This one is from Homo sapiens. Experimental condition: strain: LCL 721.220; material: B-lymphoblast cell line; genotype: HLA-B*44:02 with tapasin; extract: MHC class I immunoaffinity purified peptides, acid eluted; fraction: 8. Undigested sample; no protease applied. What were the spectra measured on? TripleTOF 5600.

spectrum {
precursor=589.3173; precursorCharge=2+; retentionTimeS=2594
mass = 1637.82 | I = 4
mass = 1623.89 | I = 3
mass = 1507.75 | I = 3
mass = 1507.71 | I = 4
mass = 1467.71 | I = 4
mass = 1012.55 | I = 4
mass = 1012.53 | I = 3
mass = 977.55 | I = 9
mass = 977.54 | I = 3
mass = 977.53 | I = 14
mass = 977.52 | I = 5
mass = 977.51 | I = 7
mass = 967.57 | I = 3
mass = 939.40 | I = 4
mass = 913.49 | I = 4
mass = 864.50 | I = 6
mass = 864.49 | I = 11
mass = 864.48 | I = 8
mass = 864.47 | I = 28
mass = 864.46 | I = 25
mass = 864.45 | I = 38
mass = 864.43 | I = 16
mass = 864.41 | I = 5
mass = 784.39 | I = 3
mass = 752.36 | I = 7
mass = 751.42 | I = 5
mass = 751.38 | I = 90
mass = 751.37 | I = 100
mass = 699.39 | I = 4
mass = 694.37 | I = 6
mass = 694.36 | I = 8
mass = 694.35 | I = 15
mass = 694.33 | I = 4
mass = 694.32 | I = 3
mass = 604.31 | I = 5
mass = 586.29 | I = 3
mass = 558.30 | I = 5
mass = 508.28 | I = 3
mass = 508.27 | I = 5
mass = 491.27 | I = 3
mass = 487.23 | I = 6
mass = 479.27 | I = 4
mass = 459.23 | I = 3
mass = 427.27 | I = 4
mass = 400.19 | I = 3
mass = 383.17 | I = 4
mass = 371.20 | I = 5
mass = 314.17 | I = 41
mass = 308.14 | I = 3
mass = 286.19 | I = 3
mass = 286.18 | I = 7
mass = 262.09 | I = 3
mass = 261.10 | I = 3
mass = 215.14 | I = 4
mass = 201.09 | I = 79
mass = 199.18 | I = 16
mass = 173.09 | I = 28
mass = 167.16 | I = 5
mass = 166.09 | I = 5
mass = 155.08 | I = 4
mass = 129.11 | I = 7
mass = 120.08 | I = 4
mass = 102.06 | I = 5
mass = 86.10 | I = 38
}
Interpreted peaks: y(1) at 166.09; a(2) at 173.09; b(2) at 201.09; a(3) at 286.18; b(3) at 314.17; int. GGER at 400.19; y(4)-NH3 at 491.27; y(4) at 508.28; y(6) at 694.35; y(7) at 751.38; y(8) at 864.46; b(9) at 913.49; y(9) at 977.54; b(10) at 1012.55
Candidates:
* AEIIGGERSVF 99%
Modified residues: none; Monoisotopic mass: 1176.6139 Da; Share of listed intensity explained: 41%; Bond coverage: 7 of 10; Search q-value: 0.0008; Source protein: Nucleolar pre-ribosomal-associated protein 1 (URB1, O60287); Observed mass: 1176.620 Da